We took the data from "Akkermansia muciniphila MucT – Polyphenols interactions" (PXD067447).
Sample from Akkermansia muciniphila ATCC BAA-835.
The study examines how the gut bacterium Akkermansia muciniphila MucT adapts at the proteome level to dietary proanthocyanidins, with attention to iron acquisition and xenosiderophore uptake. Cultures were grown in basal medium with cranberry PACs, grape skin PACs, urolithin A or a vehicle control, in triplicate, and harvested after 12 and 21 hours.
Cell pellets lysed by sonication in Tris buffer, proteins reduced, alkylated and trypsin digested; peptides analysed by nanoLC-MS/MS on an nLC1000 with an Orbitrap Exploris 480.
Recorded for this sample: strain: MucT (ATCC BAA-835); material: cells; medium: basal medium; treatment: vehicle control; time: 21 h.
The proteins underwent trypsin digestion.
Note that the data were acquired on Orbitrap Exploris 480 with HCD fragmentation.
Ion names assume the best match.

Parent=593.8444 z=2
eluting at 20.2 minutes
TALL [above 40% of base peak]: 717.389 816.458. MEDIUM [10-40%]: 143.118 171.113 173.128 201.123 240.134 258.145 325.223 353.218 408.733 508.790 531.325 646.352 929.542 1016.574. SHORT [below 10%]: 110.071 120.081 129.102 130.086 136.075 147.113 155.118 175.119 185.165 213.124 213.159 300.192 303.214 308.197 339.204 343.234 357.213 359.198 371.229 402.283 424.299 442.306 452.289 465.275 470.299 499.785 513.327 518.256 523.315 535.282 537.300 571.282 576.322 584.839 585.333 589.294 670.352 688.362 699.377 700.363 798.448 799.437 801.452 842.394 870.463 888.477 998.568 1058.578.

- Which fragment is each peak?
  147.113 y1+ +K, 303.214 y2+ +R, 402.283 y3+ +V, 531.325 y4+ +E, 646.352 y5+ +D, 717.389 y6+ +A, 359.198 y6++, 816.458 y7+ +V, 408.733 y7++, 929.542 y8+ +I, 465.275 y8++, 1016.574 y9+ +S, 508.790 y9++, 171.113 b2+ +GL, 258.145 b3+ +S, 371.229 b4+ +I, 470.299 b5+ +V, 129.102 y1-H2O+, 130.086 y1-NH3+, 699.377 y6-H2O+, 700.363 y6-NH3+, 798.448 y7-H2O+, 799.437 y7-NH3+, 998.568 y9-H2O+, 499.785 y9-H2O++, 240.134 b3-H2O+, 353.218 b4-H2O+, 452.289 b5-H2O+, 143.118 a2+, 343.234 a4+, 584.839 prec-H2O++, 585.333 prec-NH3++, 173.128 LS-CO internal, 185.165 IV-CO internal, 201.123 LS internal, 213.159 IV internal, 300.192 SIV internal

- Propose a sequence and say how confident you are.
  GLSIVADEVRK
Estimated confidence: near certain

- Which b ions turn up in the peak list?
  b2, b3, b4 and b5.

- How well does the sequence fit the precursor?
  That is an error of +2.1 ppm, since the calculated m/z is 593.8431.

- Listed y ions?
  y1, y2, y3, y4, y5, y6, y7, y8 and y9.